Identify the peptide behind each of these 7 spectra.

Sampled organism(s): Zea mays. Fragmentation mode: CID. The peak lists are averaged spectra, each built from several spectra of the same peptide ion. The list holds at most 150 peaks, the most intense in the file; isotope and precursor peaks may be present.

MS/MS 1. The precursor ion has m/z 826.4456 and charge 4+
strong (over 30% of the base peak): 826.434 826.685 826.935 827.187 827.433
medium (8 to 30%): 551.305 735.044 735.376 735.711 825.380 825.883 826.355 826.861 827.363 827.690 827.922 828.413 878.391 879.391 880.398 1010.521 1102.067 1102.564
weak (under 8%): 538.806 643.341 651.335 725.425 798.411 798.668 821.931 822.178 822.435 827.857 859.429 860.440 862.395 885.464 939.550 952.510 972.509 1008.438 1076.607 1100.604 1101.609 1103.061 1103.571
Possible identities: {"ISVDHVAHLKPSDGGSAATQLAAHLTGIHSAIK": 0.90}
Interpreted peaks:
ion	m/z
y10++	538.806
b6+	651.335
y7+	725.425
y23+++	735.044
y23+++ M+1	735.376
y23+++ M+2	735.711
prec-H2O++++	821.931
prec-NH3++++	822.178
prec-NH3++++ M+1	822.435
prec++++	826.434
prec++++ M+1	826.685
prec++++ M+2	826.935
prec++++ M+3	827.187
b8+	859.429
b8+ M+1	860.440
y9+	939.550
y20++	952.510
b9+	972.509
y10+	1076.607
b10+	1100.604
b10+ M+1	1101.609
y23++	1102.067
y23++ M+1	1102.564
y23++ M+2	1103.061
y23++ M+3	1103.571

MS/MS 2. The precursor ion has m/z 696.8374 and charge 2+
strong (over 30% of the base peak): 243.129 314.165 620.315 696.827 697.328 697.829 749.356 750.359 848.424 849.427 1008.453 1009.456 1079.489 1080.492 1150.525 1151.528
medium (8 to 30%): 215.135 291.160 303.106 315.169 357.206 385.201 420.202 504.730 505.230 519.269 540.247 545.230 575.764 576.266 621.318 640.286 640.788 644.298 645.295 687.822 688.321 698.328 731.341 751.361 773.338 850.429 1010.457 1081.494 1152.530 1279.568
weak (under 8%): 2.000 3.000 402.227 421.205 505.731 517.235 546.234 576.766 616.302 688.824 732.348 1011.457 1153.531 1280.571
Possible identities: {"LEAAC(+57.02)VETVESGK": 0.99}
Interpreted peaks:
ion	m/z
a2+	215.135
b2+	243.129
y3+	291.160
internal AAC(+57.02)	303.106
b3+	314.165
b3+ M+1	315.169
a4+	357.206
b4+	385.201
y4+	420.202
y4+ M+1	421.205
y9++	504.730
y9++ M+1	505.230
y9++ M+2	505.731
a5+	517.235
y5+	519.269
y10++	540.247
b5+	545.230
b5+ M+1	546.234
y11++	575.764
y11++ M+1	576.266
y11++ M+2	576.766
a6+	616.302
y6+	620.315
y6+ M+1	621.318
y12++	640.286
y12++ M+1	640.788
b6+	644.298
b6+ M+1	645.295
prec-H2O++	687.822
prec-H2O++ M+1	688.321
prec-H2O++ M+2	688.824
prec++	696.827
prec++ M+1	697.328
prec++ M+2	697.829
prec++ M+3	698.328
y7-H2O+	731.341
y7-H2O+ M+1	732.348
y7+	749.356
y7+ M+1	750.359
y7+ M+2	751.361
b7+	773.338
y8+	848.424
y8+ M+1	849.427
y8+ M+2	850.429
y9+	1008.453
y9+ M+1	1009.456
y9+ M+2	1010.457
y9+ M+3	1011.457
y10+	1079.489
y10+ M+1	1080.492
y10+ M+2	1081.494
y11+	1150.525
y11+ M+1	1151.528
y11+ M+2	1152.530
y11+ M+3	1153.531
y12+	1279.568
y12+ M+1	1280.571

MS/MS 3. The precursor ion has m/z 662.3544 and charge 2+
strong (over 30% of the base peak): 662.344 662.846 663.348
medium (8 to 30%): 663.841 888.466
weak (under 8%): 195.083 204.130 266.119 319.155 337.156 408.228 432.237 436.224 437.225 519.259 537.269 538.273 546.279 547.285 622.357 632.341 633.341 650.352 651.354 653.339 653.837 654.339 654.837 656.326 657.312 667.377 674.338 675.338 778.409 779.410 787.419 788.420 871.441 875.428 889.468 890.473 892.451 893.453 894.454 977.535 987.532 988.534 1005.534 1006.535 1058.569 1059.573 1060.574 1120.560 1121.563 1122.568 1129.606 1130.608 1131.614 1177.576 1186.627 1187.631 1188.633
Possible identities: {"HGAAVTLQNLDGK": 0.99}
Interpreted peaks:
ion	m/z
b2+	195.083
y2+	204.130
b3+	266.119
y3+	319.155
b4+	337.156
a5+	408.228
y4+	432.237
b5+	436.224
b5+ M+1	437.225
b6-H2O+	519.259
b6+	537.269
b6+ M+1	538.273
y5+	546.279
y5+ M+1	547.285
a7+	622.357
b7-H2O+	632.341
b7-H2O+ M+1	633.341
b7+	650.352
b7+ M+1	651.354
prec-H2O++	653.339
prec-H2O++ M+1	653.837
prec-H2O++ M+2	654.339
prec-H2O++ M+3	654.837
y6-H2O+	656.326
y6-NH3+	657.312
prec++	662.344
prec++ M+1	662.846
prec++ M+2	663.348
prec++ M+3	663.841
y6+	674.338
y6+ M+1	675.338
b8+	778.409
b8+ M+1	779.410
y7+	787.419
y7+ M+1	788.420
y8-NH3+	871.441
b9-NH3+	875.428
y8+	888.466
y8+ M+1	889.468
y8+ M+2	890.473
b9+	892.451
b9+ M+1	893.453
b9+ M+2	894.454
a10+	977.535
y9+	987.532
y9+ M+1	988.534
b10+	1005.534
b10+ M+1	1006.535
y10+	1058.569
y10+ M+1	1059.573
y10+ M+2	1060.574
b11+	1120.560
b11+ M+1	1121.563
b11+ M+2	1122.568
y11+	1129.606
y11+ M+1	1130.608
y11+ M+2	1131.614
b12+	1177.576
y12+	1186.627
y12+ M+1	1187.631
y12+ M+2	1188.633

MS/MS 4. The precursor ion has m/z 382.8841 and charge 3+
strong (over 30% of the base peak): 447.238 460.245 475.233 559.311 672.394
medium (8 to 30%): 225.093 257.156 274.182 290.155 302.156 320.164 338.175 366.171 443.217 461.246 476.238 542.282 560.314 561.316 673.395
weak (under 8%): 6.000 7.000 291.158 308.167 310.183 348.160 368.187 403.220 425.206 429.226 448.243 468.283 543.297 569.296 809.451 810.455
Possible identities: {"HSLHIVGEVR": 0.99}
Interpreted peaks:
ion	m/z
b2+	225.093
y2-NH3+	257.156
y2+	274.182
a3+	310.183
b3-H2O+	320.164
b3+	338.175
y3+	403.220
y4-NH3+	443.217
a4+	447.238
a4+ M+1	448.243
y4+	460.245
y4+ M+1	461.246
b4+	475.233
b4+ M+1	476.238
y5-NH3+	542.282
y5+	559.311
y5+ M+1	560.314
y5+ M+2	561.316
y6+	672.394
y6+ M+1	673.395
y7+	809.451
y7+ M+1	810.455

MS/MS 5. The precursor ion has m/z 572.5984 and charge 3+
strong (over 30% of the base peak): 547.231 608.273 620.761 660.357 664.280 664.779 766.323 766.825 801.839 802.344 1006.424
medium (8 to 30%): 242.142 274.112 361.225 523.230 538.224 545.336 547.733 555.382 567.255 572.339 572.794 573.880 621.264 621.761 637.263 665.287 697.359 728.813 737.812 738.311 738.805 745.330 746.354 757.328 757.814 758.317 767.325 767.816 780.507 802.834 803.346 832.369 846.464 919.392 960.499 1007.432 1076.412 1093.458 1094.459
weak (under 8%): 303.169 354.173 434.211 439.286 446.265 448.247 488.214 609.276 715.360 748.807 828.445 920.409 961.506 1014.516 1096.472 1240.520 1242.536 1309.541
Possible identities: {"LAGFSFSSSSHSSMQR": 0.99}
Interpreted peaks:
ion	m/z
y3+	434.211
y10-H2O++	538.224
y10++	547.231
y10++ M+1	547.733
y5+	608.273
y5+ M+1	609.276
y11++	620.761
y11++ M+1	621.264
y11++ M+2	621.761
y12++	664.280
y12++ M+1	664.779
y12++ M+2	665.287
y13-H2O++	728.813
y13++	737.812
y13++ M+1	738.311
y13++ M+2	738.805
y6+	745.330
y14-NH3++	757.814
y14-NH3++ M+1	758.317
y14++	766.323
y14++ M+1	766.825
y14++ M+2	767.325
y15++	801.839
y15++ M+1	802.344
y15++ M+2	802.834
y15++ M+3	803.346
y7+	832.369
y8+	919.392
y8+ M+1	920.409
y9+	1006.424
y9+ M+1	1007.432
y10+	1093.458
y10+ M+1	1094.459
y11+	1240.520
y12-H2O+	1309.541

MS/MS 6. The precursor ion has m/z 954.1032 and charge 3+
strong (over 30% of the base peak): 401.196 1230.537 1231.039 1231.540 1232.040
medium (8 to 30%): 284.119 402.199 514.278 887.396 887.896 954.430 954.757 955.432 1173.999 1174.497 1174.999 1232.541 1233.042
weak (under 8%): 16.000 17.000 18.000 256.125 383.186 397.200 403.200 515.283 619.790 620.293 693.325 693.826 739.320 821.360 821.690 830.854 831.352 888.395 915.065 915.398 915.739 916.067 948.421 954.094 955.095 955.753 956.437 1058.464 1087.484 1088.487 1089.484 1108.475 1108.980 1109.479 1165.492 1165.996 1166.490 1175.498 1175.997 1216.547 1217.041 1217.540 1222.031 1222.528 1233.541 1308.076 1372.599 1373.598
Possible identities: {"KC(+57.02)VAHLTGEGNAFC(+57.02)DLPEDTMLPGEV": 0.90}
Interpreted peaks:
ion	m/z
internal PGE	284.119
y4-H2O+	383.186
b7-NH3++	397.200
y4+	401.196
y4+ M+1	402.199
y4+ M+2	403.200
y5+	514.278
y5+ M+1	515.283
b12++	619.790
b12++ M+1	620.293
b13++	693.325
b13++ M+1	693.826
b15++	830.854
b15++ M+1	831.352
b16++	887.396
b16++ M+1	887.896
b16++ M+2	888.395
prec-NH3+++	948.421
prec+++	954.094
prec+++ M+1	954.430
prec+++ M+2	954.757
prec+++ M+3	955.095
y10+	1087.484
y10+ M+1	1088.487
y10+ M+2	1089.484
b20++	1108.475
b20++ M+1	1108.980
b20++ M+2	1109.479
b21-NH3++	1165.492
b21-NH3++ M+1	1165.996
b21-NH3++ M+2	1166.490
b21++	1173.999
b21++ M+1	1174.497
b21++ M+2	1174.999
b21++ M+3	1175.498
b22-NH3++	1222.031
b22-NH3++ M+1	1222.528
b22++	1230.537
b22++ M+1	1231.039
b22++ M+2	1231.540
b22++ M+3	1232.040

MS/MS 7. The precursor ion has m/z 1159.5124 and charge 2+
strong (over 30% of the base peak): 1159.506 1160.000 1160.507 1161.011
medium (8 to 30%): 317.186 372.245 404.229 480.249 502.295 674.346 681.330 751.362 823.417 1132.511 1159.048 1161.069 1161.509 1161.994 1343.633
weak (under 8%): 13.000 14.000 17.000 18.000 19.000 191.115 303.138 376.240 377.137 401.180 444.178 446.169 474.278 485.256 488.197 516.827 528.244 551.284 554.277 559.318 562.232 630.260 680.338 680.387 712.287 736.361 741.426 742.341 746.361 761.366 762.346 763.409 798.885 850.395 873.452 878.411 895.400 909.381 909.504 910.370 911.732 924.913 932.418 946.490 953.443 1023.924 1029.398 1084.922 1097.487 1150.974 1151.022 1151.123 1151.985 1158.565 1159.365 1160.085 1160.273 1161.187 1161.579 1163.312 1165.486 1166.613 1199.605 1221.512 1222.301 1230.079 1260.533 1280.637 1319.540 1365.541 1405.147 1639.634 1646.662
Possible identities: {"LAFAVGDSGDGC(+57.02)AGSMAAEAYAAR": 0.90}
Interpreted peaks:
ion	m/z
y3+	317.186
y4+	480.249
b5+	502.295
y5+	551.284
b6+	559.318
b7+	674.346
y6+	680.338
y7+	751.362
b8+	761.366
y9+	953.443
y11+	1097.487
prec-NH3++	1151.022
prec++	1159.506
prec++ M+1	1160.000
prec++ M+2	1160.507
prec++ M+3	1161.011
b13+	1221.512
b14-H2O+	1260.533
b15+	1365.541